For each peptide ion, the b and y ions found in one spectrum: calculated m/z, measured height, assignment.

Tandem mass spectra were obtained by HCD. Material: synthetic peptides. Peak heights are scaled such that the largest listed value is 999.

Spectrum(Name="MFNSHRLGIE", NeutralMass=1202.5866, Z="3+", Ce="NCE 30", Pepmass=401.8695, MZ=np.array([148.060, 261.145, 279.116, 362.709, 387.179, 406.225, 431.250, 443.721, 463.246, 472.232, 528.774, 536.780, 587.351, 724.410, 811.442, 925.485, 943.457]), RelativeIntensity=np.array([999, 136, 80, 246, 44, 230, 33, 32, 595, 297, 146, 736, 404, 389, 746, 260, 144]), ann=["y1", "y2", "b2", "y6(2+)", "b6(2+)", "y7(2+)", "y4", "b7(2+)", "y8(2+)", "b8(2+)", "b9(2+)", "y9(2+)", "y5", "y6", "y7", "y8", "b8"])

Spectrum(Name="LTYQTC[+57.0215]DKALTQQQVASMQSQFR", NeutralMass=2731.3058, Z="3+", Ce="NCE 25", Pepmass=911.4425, MZ=np.array([322.187, 506.261, 537.278, 665.337, 712.348, 776.377, 796.377, 840.406, 883.409, 889.941, 925.459, 925.981, 954.446, 1010.461, 1053.515, 1063.510, 1081.498, 1114.033, 1181.573, 1194.582, 1295.630, 1309.632, 1423.689]), RelativeIntensity=np.array([175, 84, 159, 195, 92, 150, 224, 617, 833, 341, 104, 163, 999, 61, 559, 93, 109, 172, 229, 271, 101, 135, 139]), ann=["y2", "b4", "y4", "y5", "b12(2+)", "b13(2+)", "y6", "b14(2+)", "y7", "b15(2+)", "b16(2+)", "y16(2+)", "y8", "b8", "y9", "y18(2+)", "b9", "y19(2+)", "y10", "b10", "b11", "y11", "b12"])

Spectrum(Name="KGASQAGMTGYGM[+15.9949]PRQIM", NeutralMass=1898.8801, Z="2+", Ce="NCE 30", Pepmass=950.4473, MZ=np.array([186.124, 257.161, 344.193, 472.251, 543.289, 585.276, 644.355, 731.350, 819.380, 875.922, 1052.483, 1068.496, 1169.544, 1256.540, 1357.606, 1428.643]), RelativeIntensity=np.array([136, 212, 300, 371, 587, 210, 999, 662, 303, 806, 297, 421, 417, 193, 351, 245]), ann=["b2", "b3", "b4", "b5", "b6", "y10(2+)", "y5", "b8", "b16(2+)", "b17(2+)", "b11", "y9", "y10", "b13", "y12", "y13"])

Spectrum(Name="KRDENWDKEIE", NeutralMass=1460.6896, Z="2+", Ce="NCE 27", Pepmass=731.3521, MZ=np.array([148.060, 261.145, 285.203, 390.187, 400.230, 472.715, 518.282, 529.273, 536.762, 601.283, 633.309, 643.316, 657.826, 667.305, 829.395, 944.422, 1062.474, 1072.517, 1201.560]), RelativeIntensity=np.array([58, 87, 18, 18, 37, 46, 100, 35, 215, 767, 19, 41, 999, 39, 57, 182, 15, 84, 68]), ann=["y1", "y2", "b2", "y3", "b3", "b7(2+)", "y4", "b4", "b8(2+)", "b9(2+)", "y5", "b5", "b10(2+)", "y10(2+)", "b6", "b7", "y8", "b8", "b9"])

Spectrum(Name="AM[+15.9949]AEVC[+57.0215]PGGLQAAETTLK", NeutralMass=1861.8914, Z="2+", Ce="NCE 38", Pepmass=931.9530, MZ=np.array([147.113, 219.080, 260.197, 290.117, 361.245, 419.159, 462.292, 518.228, 591.335, 593.327, 662.372, 733.409, 861.468, 974.552, 1031.573, 1088.595, 1185.647, 1345.678, 1444.746]), RelativeIntensity=np.array([96, 999, 77, 576, 105, 438, 203, 111, 148, 72, 286, 236, 81, 55, 84, 122, 621, 141, 59]), ann=["y1", "b2", "y2", "b3", "y3", "b4", "y4", "b5", "y5", "y12(2+)", "y6", "y7", "y8", "y9", "y10", "y11", "y12", "y13", "y14"])

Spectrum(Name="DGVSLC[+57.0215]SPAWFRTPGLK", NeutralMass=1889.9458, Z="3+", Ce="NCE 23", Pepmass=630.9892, MZ=np.array([147.113, 173.056, 272.124, 359.156, 409.748, 414.271, 472.240, 502.787, 586.832, 630.348, 632.271, 671.420, 710.364, 766.906, 810.422, 818.488, 859.956, 1004.568, 1172.657, 1259.690]), RelativeIntensity=np.array([4, 36, 145, 53, 2, 6, 21, 2, 43, 126, 7, 2, 469, 210, 999, 7, 16, 3, 7, 3]), ann=["y1", "b2", "b3", "b4", "y7(2+)", "y4", "b5", "y8(2+)", "y10(2+)", "y11(2+)", "b6", "y6", "y12(2+)", "y13(2+)", "y14(2+)", "y7", "y15(2+)", "y8", "y10", "y11"])

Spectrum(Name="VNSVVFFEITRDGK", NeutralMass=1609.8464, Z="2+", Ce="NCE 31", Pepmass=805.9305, MZ=np.array([147.113, 204.134, 214.119, 301.151, 319.161, 400.219, 475.262, 499.287, 576.310, 655.859, 689.394, 699.375, 732.878, 756.396, 818.437, 965.505, 1112.573, 1211.642]), RelativeIntensity=np.array([80, 209, 453, 999, 74, 481, 109, 143, 227, 34, 273, 77, 51, 40, 366, 532, 715, 365]), ann=["y1", "y2", "b2", "b3", "y3", "b4", "y4", "b5", "y5", "y11(2+)", "y6", "y12(2+)", "b13(2+)", "y13(2+)", "y7", "y8", "y9", "y10"])

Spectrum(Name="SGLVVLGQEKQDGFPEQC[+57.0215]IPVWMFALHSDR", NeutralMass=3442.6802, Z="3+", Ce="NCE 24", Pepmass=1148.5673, MZ=np.array([175.119, 258.145, 290.146, 357.213, 377.178, 456.282, 514.237, 569.366, 581.777, 626.387, 627.321, 679.837, 698.358, 729.883, 736.379, 754.446, 816.395, 842.931, 845.426, 880.424, 883.488, 906.960, 976.467, 986.975, 993.472, 1043.517, 1095.517, 1141.578, 1162.546, 1254.669, 1261.615, 1311.690, 1358.667, 1409.657, 1438.168, 1458.759, 1471.751, 1494.710, 1631.782]), RelativeIntensity=np.array([79, 152, 30, 217, 112, 272, 155, 171, 55, 40, 71, 502, 101, 25, 65, 45, 42, 27, 150, 49, 68, 73, 149, 182, 389, 100, 96, 74, 164, 108, 49, 30, 999, 35, 101, 383, 54, 50, 75]), ann=["y1", "b3", "y2", "b4", "y3", "b5", "y4", "b6", "y9(2+)", "b7", "y5", "y11(2+)", "y6", "b14(2+)", "y12(2+)", "b8", "y13(2+)", "b16(2+)", "y7", "y14(2+)", "b9", "b17(2+)", "y8", "b18(2+)", "y16(2+)", "b19(2+)", "y18(2+)", "b21(2+)", "y9", "b12", "y10", "b13", "y11", "y23(2+)", "y24(2+)", "b14", "y12", "y25(2+)", "y13"])

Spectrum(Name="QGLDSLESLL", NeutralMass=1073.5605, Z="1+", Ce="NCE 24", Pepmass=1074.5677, MZ=np.array([299.171, 332.218, 414.198, 461.261, 501.230, 574.345, 614.314, 661.377, 743.357, 776.404, 830.389, 889.488, 943.473, 946.509]), RelativeIntensity=np.array([24, 14, 108, 54, 105, 51, 232, 55, 526, 30, 463, 34, 999, 19]), ann=["b3", "y3", "b4", "y4", "b5", "y5", "b6", "y6", "b7", "y7", "b8", "y8", "b9", "y9"])

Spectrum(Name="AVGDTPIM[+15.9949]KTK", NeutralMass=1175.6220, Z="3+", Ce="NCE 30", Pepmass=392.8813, MZ=np.array([147.113, 171.113, 248.160, 367.217, 376.255, 417.741, 475.255, 503.766, 523.291, 553.300, 636.375, 733.428, 834.475]), RelativeIntensity=np.array([157, 430, 146, 999, 126, 615, 27, 411, 304, 29, 213, 982, 74]), ann=["y1", "b2", "y2", "y6(2+)", "y3", "y7(2+)", "y8(2+)", "y9(2+)", "y4", "y10(2+)", "y5", "y6", "y7"])

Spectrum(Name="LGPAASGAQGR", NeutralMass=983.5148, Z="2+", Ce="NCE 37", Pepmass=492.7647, MZ=np.array([171.113, 175.119, 232.140, 268.166, 339.203, 360.199, 407.712, 431.236, 488.258, 575.290, 646.327, 717.364, 814.417, 871.438]), RelativeIntensity=np.array([55, 198, 31, 107, 33, 34, 323, 77, 343, 933, 999, 700, 116, 186]), ann=["b2", "y1", "y2", "b3", "b4", "y3", "y9(2+)", "y4", "y5", "y6", "y7", "y8", "y9", "y10"])

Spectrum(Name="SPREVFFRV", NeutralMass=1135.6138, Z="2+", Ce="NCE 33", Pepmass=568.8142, MZ=np.array([118.086, 185.092, 274.187, 341.193, 421.256, 470.236, 476.772, 510.275, 525.298, 568.324, 569.304, 667.393, 716.373, 796.435, 863.441]), RelativeIntensity=np.array([7, 7, 9, 14, 13, 25, 21, 73, 23, 141, 999, 39, 77, 62, 51]), ann=["y1", "b2", "y2", "b3", "y3", "b4", "y7(2+)", "b8(2+)", "y8(2+)", "y4", "b5", "y5", "b6", "y6", "b7"])